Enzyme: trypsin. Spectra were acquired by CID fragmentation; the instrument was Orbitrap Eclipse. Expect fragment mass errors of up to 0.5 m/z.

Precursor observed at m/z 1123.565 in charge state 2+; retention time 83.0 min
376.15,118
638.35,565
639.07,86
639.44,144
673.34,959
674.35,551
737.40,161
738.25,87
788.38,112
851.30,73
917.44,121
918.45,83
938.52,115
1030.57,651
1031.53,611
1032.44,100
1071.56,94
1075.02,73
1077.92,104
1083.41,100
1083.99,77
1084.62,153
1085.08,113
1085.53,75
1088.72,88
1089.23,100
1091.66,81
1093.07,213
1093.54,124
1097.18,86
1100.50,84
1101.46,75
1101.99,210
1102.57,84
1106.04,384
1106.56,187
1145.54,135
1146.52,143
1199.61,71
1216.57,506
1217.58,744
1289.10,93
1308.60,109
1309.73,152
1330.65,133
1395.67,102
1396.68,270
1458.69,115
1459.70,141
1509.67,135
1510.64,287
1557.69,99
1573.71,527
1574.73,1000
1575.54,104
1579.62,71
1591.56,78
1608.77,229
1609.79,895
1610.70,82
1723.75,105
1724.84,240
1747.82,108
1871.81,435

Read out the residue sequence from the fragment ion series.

The neutral mass is 2245.115 Da for the 2+ precursor at m/z 1123.565.

For the y series, read from the C-terminus and start from water plus a proton (19.018):
y? 673.34: +654.32 = a stretch of undetermined residues
y? 788.38: +115.04 = D
y? 917.44: +129.06 = E
y? 1030.57: +113.13 = L/I
y? 1145.54: +114.97 = D
y? 1308.60: +163.06 = Y
y? 1395.67: +87.07 = S
y? 1509.67: +114.00 = N
y? 1608.77: +99.10 = V
y? 1723.75: +114.98 = D
From the last y ion to the whole peptide (MH+): 522.37 = perhaps A + F, or A + M(+15.99), or M + S, after taking off the terminal +304.21 (order unknown)

The b ladder begins at 1.007 (a proton) and is read from the N-terminus:
b1 376.15: +375.14 = A with the terminal +304.21
b3 638.35: +262.20 = perhaps D + F, or D + M(+15.99), or M + M, or V + Y (order unknown)
b4 737.40: +99.05 = V
b5 851.30: +113.90 = N
b6 938.52: +87.22 = S
b8 1216.57: +278.05 = perhaps D + Y, or F + M, or M + M(+15.99) (order unknown)
b10 1458.69: +242.12 = perhaps E + L/I, or N + Q (order unknown)
b11 1573.71: +115.02 = D
Remainder from the last b ion to MH+ minus water: 654.40 = a stretch of undetermined residues

From b 376.15, y 1723.75 and the neutral mass: 147.23 = F

What the steps support is [TMTpro]-AFDVNSYDLED(654.32 Da); they leave the rest open. L = Leu or Ile.

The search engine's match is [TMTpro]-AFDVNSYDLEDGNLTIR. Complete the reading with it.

654.32 Da is GNLTIR, whose residues add up to 654.381.
The peptide's calculated mass is 2245.119 Da.

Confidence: 0.99
Fragment matches: {"376.15": "b1", "638.35": "b3", "673.34": "y6", "674.35": "y6 13C", "737.40": "b4", "738.25": "b4 13C", "788.38": "y7", "851.30": "b5", "917.44": "y8", "918.45": "y8 13C", "938.52": "b6", "1030.57": "y9", "1083.41": "b7-H2O", "1084.62": "b7-NH3", "1145.54": "y10", "1199.61": "b8-NH3", "1216.57": "b8", "1308.60": "y11", "1395.67": "y12", "1458.69": "b10", "1509.67": "y13", "1573.71": "b11", "1608.77": "y14", "1723.75": "y15"}